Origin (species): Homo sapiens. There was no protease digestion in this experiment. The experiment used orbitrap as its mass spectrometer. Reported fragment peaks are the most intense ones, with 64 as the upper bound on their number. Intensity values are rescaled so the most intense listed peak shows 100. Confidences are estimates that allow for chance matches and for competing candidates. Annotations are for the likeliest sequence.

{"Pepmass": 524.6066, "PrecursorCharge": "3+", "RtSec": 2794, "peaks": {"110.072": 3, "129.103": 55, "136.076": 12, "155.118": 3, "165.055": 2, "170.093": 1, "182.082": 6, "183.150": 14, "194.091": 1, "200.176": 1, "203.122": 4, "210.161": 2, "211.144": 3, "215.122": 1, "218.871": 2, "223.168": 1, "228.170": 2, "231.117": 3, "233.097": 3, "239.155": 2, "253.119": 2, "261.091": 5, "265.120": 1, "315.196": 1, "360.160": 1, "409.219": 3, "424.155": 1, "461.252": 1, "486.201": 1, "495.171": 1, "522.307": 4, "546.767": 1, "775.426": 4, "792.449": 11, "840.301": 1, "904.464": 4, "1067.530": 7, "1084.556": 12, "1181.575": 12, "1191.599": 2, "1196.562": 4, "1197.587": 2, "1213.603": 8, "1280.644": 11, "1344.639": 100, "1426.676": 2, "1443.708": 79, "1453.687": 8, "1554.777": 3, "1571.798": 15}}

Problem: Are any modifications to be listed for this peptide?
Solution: No.

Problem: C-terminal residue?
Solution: That is tyrosine (Y).

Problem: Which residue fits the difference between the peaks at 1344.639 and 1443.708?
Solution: A gap of 99.069 fits valine (V), residue mass 99.068.

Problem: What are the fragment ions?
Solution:
| m/z | ion |
|---|---|
| 182.082 | y1 |
| 253.119 | y2 |
| 409.219 | y3 |
| 522.307 | y4 |
| 792.449 | y6 |
| 461.252 | y7 2+ |
| 1084.556 | y8 |
| 1213.603 | y9 |
| 1344.639 | y10 |
| 1443.708 | y11 |
| 228.170 | b2 |
| 775.426 | y6-NH3 |
| 904.464 | y7-NH3 |
| 1067.530 | y8-NH3 |
| 1196.562 | y9-NH3 |
| 1426.676 | y11-NH3 |
| 210.161 | b2-H2O |
| 211.144 | b2-NH3 |
| 200.176 | a2 |
| 1571.798 | precursor |
| 203.122 | int(VM-CO) |
| 231.117 | int(VM) |
| 233.097 | int(ME-CO) |
| 261.091 | int(ME) |
| 360.160 | int(VME) |
| 424.155 | int(MEY) |
| 136.076 | imm(Y) |

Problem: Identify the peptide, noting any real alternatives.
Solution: KVMEYENRIRAY (high, 99%)

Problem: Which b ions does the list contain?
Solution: b2.

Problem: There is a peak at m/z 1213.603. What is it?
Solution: m/z 1213.603 is labelled y9, which refers to the last 9 residues (EYENRIRAY), charge 1+.

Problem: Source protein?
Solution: Calcium uptake protein 1, mitochondrial (MICU1, Q9BPX6), residues 110 to 121.

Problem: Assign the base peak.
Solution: The peak at m/z 1344.639 belongs to y10, i.e. the last 10 residues (MEYENRIRAY), charge 1+.